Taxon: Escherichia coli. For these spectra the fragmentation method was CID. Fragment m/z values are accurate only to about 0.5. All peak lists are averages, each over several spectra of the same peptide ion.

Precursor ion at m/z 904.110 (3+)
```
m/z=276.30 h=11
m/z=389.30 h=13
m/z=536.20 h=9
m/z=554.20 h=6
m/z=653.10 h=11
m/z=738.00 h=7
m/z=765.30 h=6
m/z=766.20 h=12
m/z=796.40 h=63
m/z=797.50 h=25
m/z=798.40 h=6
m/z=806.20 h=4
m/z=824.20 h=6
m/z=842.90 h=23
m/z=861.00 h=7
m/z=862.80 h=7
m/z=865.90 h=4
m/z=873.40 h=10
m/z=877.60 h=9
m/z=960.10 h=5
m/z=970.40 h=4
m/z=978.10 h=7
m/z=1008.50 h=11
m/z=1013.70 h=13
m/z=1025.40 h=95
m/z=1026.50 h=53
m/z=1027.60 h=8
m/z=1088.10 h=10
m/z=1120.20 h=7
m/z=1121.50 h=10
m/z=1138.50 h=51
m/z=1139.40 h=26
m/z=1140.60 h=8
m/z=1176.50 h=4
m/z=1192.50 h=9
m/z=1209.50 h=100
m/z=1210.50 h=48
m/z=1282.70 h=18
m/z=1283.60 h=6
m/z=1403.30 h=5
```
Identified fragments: y3 +IEK = 389.30; y4 +F = 536.20; y6 +PY = 796.40; y8 +ND = 1025.40; y9 +L = 1138.50; y10 +A = 1209.50; y16^2+ = 978.10; y17^2+ +A = 1013.70; b19^2+ = 1088.10; b22^2+ +FIE = 1282.70; y9-17 = 1121.50; y10-17 = 1192.50; y11-18^2+ or y11-17^2+ = 653.10; y6 isotope = 797.50; y8 isotope = 1026.50; y9 isotope = 1139.40; y10 isotope = 1210.50
Top candidate: DDLLEVAM(+15.99)ELENIALNDPYFIEK
Posterior probability: 90%
Competing matches: none
Elemental formula: C121H188N26O42S
Theoretical neutral mass: 2709.3095 Da
Protein: Citrate synthase (gltA, P0ABH7)
Residues whose order the peaks leave open: D1-V6, M8-I13, N16-D17, P18-Y19, I21-E22